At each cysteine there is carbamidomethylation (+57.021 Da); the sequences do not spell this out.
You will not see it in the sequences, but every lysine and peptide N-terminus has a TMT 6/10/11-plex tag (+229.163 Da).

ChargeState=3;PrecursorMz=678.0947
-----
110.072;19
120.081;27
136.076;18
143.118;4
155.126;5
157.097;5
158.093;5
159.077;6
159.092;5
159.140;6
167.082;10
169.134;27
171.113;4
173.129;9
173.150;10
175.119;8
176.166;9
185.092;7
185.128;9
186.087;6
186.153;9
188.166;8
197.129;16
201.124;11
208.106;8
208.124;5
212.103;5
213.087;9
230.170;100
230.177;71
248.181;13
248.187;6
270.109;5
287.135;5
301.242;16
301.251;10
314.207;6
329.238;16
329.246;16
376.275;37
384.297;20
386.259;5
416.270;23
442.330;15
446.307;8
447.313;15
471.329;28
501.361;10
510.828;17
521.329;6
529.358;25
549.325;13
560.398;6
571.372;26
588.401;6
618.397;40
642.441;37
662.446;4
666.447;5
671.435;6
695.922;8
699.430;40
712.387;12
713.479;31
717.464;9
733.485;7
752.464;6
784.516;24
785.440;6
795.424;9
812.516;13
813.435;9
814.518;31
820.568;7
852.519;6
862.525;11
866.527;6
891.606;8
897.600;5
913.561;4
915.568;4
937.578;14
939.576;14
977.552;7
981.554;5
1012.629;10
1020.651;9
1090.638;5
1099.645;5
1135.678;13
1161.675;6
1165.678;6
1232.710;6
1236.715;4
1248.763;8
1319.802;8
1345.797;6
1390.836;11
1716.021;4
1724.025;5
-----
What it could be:
1) VSILAAIDEASKK, probability 99%
Precursor error: +3.7 ppm
Backbone bonds with an ion: 11 of 12
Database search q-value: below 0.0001
Neutral mass: 2031.262 Da
Ion assignments:
230.170,cleaved tag
642.441,b4
376.275,y1
713.479,b5
529.358,b3
784.516,b6
416.270,b2
510.828,y5++
301.242,a1
329.238,b1
1135.678,y6
1390.836,y9
1012.629,b8
501.361,a3
1020.651,y5
446.307,y4++
1319.802,y8
1248.763,y7
891.606,y4
695.922,y9++
820.568,y3
314.207,internal-SIL
752.464,y10++
852.519,y12++
897.600,b7

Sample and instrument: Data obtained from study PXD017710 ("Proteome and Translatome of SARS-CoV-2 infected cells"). The sample was obtained from Homo sapiens. Sample conditions: run type: fraction series; material: cells; fraction: 6. The sample was digested using trypsin. Acquisition details: instrument Q Exactive HF, fragmentation HCD.